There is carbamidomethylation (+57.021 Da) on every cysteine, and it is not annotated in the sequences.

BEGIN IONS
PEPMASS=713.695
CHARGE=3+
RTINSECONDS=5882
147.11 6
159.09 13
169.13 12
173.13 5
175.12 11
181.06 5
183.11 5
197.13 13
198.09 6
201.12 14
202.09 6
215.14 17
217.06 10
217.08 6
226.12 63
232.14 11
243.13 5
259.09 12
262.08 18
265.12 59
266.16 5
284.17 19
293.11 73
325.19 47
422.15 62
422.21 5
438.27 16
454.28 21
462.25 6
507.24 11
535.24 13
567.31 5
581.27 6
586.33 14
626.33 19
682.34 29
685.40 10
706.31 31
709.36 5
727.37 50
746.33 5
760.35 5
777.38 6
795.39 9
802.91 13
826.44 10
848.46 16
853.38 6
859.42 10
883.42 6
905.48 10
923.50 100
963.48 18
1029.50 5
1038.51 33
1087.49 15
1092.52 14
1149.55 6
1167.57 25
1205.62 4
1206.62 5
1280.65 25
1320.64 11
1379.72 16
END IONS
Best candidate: YEEIPQVLEDPVTGDGIHK - 99%
Molecular formula: C95H147N23O33; Intensity explained: 75%; Bonds covered: 14 of 18; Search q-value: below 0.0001; Neutral mass: 2138.063 Da; Stretches of unproven order: Y1-E2, P5-Q6, G14-D15, G16-I17
Assigned peaks: 147.11 [y1] | 284.17 [y2] | 454.28 [y4] | 626.33 [y6] | 727.37 [y7] | 826.44 [y8] | 923.50 [y9] | 462.25 [y9^2+] | 1038.51 [y10] | 1167.57 [y11] | 1280.65 [y12] | 1379.72 [y13] | 802.91 [y15^2+] | 293.11 [b2] | 422.15 [b3] | 535.24 [b4] | 760.35 [b6] | 859.42 [b7] | 266.16 [y2-H2O] | 709.36 [y7-H2O] | 905.48 [y9-H2O] | 1149.55 [y11-H2O] | 265.12 [a2] | 507.24 [a4] | 169.13 [int(PV-CO)] | 173.13 [int(VT-CO)] | 183.11 [int(VT-H2O)] | 197.13 [int(PV)] | 201.12 [int(VT)] | 215.14 [int(EI-CO)] | 226.12 [int(PQ)] | 243.13 [int(EI)] | 259.09 [int(EE)] | 325.19 [int(PQV)] | 438.27 [int(IPQV)] | 682.34 [int(PQVLED)]
Likely interfering peptide: M[Oxidation]NLSEEVDLEDYVARPDK, charge 3, m/z 713.67; its peaks: 262.08 [b2] | 586.33 [y5] | 685.40 [y6] | 848.46 [y7] | 1205.62 [y10] | 1320.64 [y11]

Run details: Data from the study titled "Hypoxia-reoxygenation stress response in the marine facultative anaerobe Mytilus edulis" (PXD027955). Origin (species): Mytilus edulis. Experimental condition: material: digestive gland mitochondria; extract: phosphoprotein enrichment; treatment: hypoxia-reoxygenation (10 min anoxia, 15 min reoxygenation). Enzymatic digestion was performed using trypsin. The instrument was Q Exactive.